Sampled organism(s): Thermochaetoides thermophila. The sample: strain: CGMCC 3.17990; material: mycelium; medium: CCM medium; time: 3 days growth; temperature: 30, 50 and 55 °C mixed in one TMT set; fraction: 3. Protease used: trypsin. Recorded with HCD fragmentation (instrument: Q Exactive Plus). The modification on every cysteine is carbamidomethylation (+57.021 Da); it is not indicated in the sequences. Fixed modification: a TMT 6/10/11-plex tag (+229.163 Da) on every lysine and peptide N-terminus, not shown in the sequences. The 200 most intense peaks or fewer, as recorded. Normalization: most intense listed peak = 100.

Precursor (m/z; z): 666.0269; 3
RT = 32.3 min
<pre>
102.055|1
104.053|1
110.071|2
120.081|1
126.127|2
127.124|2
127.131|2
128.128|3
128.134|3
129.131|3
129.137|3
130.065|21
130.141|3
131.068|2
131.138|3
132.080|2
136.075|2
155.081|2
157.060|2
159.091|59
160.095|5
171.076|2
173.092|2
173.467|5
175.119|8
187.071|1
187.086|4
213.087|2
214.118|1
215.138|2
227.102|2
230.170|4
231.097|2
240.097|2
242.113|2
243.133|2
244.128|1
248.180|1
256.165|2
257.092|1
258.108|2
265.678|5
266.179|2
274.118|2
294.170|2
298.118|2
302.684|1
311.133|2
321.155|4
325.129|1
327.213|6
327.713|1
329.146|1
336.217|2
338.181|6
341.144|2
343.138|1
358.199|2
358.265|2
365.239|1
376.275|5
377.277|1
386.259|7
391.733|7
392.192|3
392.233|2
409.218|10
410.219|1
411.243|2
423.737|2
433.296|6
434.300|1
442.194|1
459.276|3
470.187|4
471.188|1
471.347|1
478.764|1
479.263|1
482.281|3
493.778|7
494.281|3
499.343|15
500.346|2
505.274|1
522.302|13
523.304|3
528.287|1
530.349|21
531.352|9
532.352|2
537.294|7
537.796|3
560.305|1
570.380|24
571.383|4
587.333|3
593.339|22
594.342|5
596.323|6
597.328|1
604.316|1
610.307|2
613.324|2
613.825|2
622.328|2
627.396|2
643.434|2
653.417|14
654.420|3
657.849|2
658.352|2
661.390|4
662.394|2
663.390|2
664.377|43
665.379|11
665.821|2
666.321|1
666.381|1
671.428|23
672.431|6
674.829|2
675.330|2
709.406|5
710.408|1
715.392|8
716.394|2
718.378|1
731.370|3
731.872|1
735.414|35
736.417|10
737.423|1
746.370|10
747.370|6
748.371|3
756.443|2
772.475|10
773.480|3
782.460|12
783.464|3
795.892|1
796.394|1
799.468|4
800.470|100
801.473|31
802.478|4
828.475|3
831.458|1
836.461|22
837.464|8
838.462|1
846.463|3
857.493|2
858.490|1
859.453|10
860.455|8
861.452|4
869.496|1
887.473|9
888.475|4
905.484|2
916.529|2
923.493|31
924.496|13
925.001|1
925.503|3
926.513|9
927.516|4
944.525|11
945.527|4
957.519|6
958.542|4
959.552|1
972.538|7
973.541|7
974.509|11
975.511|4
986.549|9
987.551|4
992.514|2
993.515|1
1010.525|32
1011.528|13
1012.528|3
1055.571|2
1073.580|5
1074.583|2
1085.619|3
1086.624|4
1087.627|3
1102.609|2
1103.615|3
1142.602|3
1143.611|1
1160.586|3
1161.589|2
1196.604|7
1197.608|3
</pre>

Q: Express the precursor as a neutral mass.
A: Evaluating 3 × (m/z − 1.00728) gives 1995.059 Da.

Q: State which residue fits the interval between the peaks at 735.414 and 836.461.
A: Observed 101.047, residue mass 101.048, matched to threonine (T).

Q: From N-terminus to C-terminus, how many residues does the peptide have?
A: Residues: 17.

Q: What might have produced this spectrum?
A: GVLATEWSSTAAALAYR - secure

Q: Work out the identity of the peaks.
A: 800.470 = b6 | 159.091 = imm. W | 664.377 = y6 | 735.414 = y7 | 1010.525 = y10 | 801.473 = b6 isotope | 923.493 = y9 | 570.380 = b4 | 671.428 = b5 | 593.339 = y5 | 836.461 = y8 | 499.343 = b3 | 653.417 = b5-H2O | 924.496 = y9 isotope | 1011.528 = y10 isotope | 522.302 = y4 | 782.460 = b6-H2O | 665.379 = y6 isotope | 736.417 = y7 isotope | 409.218 = y3 | 772.475 = a6 | 986.549 = b7 | 837.464 = y8 isotope | 175.119 = y1 | 386.259 = b2 | 1196.604 = y11 | 672.431 = b5 isotope | 338.181 = y2 | 594.342 = y5 isotope | 1073.580 = b8 | 160.095 = imm. W isotope | 230.170 = tag ion | 571.383 = b4 isotope | 802.478 = b6 2nd isotope | 987.551 = b7 isotope | 321.155 = y2-NH3 | 1197.608 = y11 isotope | 925.503 = y9 2nd isotope | 131.138 = reporter ion | 654.420 = b5-H2O isotope | 783.464 = b6-H2O isotope | 130.141 = reporter ion | 128.134 = reporter ion | 128.128 = reporter ion | 523.304 = y4 isotope | 129.137 = reporter ion | 773.480 = a6 isotope | 1142.602 = b9-H2O | 392.192 = y3-NH3 | 129.131 = reporter ion | 1012.528 = y10 2nd isotope | 256.165 = int(AAL) | 992.514 = y10-H2O | 1055.571 = b8-H2O | 1074.583 = b8 isotope | 274.118 = int(WS) | 500.346 = b3 isotope | 136.075 = imm. Y | 643.434 = a5 | 127.124 = reporter ion | 126.127 = reporter ion | 155.081 = int(AT-H2O) | 127.131 = reporter ion | 358.265 = a2 | 231.097 = int(TE) | 905.484 = y9-H2O | 213.087 = int(TE-H2O) | 173.092 = int(AT) | 666.381 = y6 2nd isotope | 993.515 = y10-H2O isotope | 737.423 = y7 2nd isotope | 838.462 = y8 2nd isotope | 505.274 = y4-NH3 | 214.118 = int(AAA) | 471.347 = a3 | 410.219 = y3 isotope | 244.128 = int(TAA) | 102.055 = imm. E | 1143.611 = b9-H2O isotope
Looks chimeric with: CGLGELLLPENEPGSSIMPGK, 4+, precursor 664.86. Ions: 376.275 = y1 | 433.296 = y2 | 530.349 = y3 | 560.305 = b3 | 661.390 = y4 | 746.370 = b5 | 859.453 = b6 | 972.538 = b7 | 1085.619 = b8 | 1102.609 = y9